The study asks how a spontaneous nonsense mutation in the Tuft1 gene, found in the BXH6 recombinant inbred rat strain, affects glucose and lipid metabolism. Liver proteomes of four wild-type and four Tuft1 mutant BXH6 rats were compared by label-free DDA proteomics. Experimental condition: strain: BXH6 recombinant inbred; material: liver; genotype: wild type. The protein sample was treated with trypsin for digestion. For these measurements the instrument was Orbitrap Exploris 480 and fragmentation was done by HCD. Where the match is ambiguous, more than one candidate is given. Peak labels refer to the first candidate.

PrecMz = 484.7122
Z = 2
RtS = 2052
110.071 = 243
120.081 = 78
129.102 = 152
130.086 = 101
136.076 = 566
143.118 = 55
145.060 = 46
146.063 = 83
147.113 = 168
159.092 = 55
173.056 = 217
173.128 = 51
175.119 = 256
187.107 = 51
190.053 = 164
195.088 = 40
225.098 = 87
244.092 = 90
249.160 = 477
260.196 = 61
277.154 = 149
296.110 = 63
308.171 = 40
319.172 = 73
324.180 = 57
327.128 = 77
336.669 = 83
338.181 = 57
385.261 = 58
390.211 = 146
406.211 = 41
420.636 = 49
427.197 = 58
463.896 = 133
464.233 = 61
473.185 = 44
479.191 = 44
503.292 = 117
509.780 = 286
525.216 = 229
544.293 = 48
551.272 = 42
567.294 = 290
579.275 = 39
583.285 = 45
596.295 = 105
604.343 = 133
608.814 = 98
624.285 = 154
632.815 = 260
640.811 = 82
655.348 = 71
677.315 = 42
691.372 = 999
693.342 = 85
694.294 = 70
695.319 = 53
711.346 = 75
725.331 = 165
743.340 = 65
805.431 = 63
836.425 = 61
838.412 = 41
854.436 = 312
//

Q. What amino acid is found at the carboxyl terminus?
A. K = lysine.

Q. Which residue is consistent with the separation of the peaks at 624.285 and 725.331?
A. It works out to 101.046, which fits threonine (T) (residue mass 101.048).

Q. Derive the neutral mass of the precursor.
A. Computed: 967.410 Da. Method: (m/z − 1.00728) × 2.

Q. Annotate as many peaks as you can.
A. y1 147.113, y2 296.110, y5 525.216, y6 624.285, y7 725.331, y9++ 427.197, b2 173.056, b3 244.092, y1-H2O 129.102, y1-NH3 130.086, b4-H2O 327.128, a2 145.060

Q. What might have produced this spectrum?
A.
1. DGATVGTAC(+45.99)K, probability 0.99

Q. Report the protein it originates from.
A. Coronin-7 (Coro7, O35828), residues 179 to 188; the same sequence is also encoded elsewhere (other genes: 1).

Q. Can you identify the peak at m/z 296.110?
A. m/z 296.110 represents y2, namely the last 2 residues (CK), charge 1+.

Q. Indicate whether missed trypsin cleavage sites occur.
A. None present.